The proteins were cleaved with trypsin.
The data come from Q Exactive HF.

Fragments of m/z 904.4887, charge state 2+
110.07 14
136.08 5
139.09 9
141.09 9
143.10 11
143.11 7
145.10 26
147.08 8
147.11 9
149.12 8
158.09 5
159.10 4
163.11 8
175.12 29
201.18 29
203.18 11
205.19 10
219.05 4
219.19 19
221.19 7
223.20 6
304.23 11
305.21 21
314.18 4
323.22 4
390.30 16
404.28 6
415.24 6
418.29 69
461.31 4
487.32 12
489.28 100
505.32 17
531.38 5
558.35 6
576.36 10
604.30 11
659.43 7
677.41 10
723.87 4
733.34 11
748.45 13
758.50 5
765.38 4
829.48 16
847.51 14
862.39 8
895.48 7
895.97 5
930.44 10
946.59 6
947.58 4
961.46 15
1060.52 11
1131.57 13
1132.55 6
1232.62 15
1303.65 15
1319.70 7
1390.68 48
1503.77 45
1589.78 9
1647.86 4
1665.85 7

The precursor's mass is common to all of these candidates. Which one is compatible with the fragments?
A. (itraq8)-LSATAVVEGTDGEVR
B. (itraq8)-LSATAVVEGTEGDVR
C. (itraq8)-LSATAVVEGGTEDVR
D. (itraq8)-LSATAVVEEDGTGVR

(itraq8)-LSATAVVEEDGTGVR, option D. Matched b and y ions per candidate: 16 for A, 16 for B, 16 for C and 19 for D.

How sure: 99%
Annotated peaks: {"158.09": "y1-NH3", "175.12": "y1", "314.18": "y3-NH3", "390.30": "a1", "418.29": "b1", "487.32": "b2-H2O", "489.28": "y5", "505.32": "b2", "558.35": "b3-H2O", "576.36": "b3", "604.30": "y6", "677.41": "b4", "733.34": "y7", "748.45": "b5", "847.51": "b6", "862.39": "y8", "895.48": "parent-H2O²⁺", "895.97": "parent-NH3²⁺", "946.59": "b7", "961.46": "y9", "1060.52": "y10", "1131.57": "y11", "1232.62": "y12", "1303.65": "y13", "1319.70": "b10", "1390.68": "y14"}